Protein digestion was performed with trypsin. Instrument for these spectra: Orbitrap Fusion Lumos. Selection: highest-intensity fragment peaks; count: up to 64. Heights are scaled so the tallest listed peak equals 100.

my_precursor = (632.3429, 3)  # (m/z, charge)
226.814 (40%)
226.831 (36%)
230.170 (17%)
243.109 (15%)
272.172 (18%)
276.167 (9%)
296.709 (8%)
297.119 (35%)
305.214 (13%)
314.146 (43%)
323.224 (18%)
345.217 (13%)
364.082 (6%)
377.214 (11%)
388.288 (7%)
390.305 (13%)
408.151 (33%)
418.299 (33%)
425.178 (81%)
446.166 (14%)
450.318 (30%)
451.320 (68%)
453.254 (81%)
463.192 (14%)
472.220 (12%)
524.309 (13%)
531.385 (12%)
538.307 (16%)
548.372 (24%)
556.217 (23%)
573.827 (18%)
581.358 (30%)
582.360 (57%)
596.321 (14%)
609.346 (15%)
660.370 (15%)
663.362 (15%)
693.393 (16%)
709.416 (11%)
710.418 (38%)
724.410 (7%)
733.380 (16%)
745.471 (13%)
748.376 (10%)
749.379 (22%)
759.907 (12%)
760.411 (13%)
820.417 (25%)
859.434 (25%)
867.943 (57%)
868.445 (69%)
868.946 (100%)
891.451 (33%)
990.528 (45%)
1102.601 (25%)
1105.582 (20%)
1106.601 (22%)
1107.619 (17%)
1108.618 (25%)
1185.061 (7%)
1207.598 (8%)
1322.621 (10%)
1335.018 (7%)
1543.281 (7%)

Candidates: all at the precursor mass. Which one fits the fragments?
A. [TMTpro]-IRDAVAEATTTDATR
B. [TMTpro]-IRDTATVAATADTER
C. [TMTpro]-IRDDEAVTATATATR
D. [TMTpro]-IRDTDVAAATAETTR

D ([TMTpro]-IRDTDVAAATAETTR).

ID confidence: near certain, 99%
Fragment assignments: b5++ = 453.25, y10 = 990.53, b1 = 418.30, y9 = 891.45, y8 = 820.42, y7 = 749.38, b8++ = 573.83, b7++ = 538.31, b9++ = 609.35, b3++ = 345.22, a1 = 390.31, tag ion = 305.21, b12++ 13C = 760.41, b12++ = 759.91, y3 = 377.21, y2 = 276.17